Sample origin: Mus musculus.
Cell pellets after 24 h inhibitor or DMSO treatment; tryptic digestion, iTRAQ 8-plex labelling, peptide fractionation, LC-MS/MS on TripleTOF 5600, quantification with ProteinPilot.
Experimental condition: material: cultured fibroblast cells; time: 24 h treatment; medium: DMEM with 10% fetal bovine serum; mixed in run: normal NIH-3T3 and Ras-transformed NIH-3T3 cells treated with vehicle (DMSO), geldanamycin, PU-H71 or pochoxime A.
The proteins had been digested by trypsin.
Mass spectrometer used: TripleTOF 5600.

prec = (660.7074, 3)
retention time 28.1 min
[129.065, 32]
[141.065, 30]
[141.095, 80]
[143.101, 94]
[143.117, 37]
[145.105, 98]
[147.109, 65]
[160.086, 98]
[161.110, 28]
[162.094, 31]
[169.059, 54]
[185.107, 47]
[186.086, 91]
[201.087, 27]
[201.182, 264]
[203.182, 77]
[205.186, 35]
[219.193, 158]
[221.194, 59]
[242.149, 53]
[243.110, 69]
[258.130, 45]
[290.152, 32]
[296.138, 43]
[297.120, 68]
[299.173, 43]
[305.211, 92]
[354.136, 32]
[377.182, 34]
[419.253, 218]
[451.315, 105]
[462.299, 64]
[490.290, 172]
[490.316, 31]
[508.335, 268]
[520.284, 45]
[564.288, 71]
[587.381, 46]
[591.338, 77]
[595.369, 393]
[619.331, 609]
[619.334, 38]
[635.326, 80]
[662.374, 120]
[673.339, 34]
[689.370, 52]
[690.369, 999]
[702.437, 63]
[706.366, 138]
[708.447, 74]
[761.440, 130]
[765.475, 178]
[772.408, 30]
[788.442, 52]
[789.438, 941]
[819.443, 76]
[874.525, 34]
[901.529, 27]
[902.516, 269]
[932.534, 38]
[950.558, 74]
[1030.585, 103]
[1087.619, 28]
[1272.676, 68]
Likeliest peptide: (+304.21)-NAEAVLQGQGLSGK(+304.21)
Conf.: probable, 90%
Not ruled out: none
Formula: C71[13C]14H146N24[15N]2O27
Theoretical neutral mass: 1979.1261 Da
Precursor error: -13.0 ppm
Share of listed intensity explained: 62%
Species: Mus musculus
Precursor neutral mass: 1979.100 Da
Residues whose order the peaks leave open: G8-Q9
Assigned peaks:
690.369: b4+
789.438: b5+
595.369: y3+
902.516: b6+
508.335: y2+
419.253: b1+
765.475: y5+
490.290: b2+
761.440: a5+
662.374: a4+
451.315: y1+
1030.585: b7+
305.211: cleaved tag
186.086: internal-QG
591.338: a3+
950.558: y7+
708.447: y4+
243.110: internal-GQG
1272.676: b10+
462.299: a2+
242.149: internal-LQ
932.534: y7-H2O+
619.334: b3+
673.339: b4-NH3+
874.525: a6+
772.408: b5-NH3+
201.087: internal-AE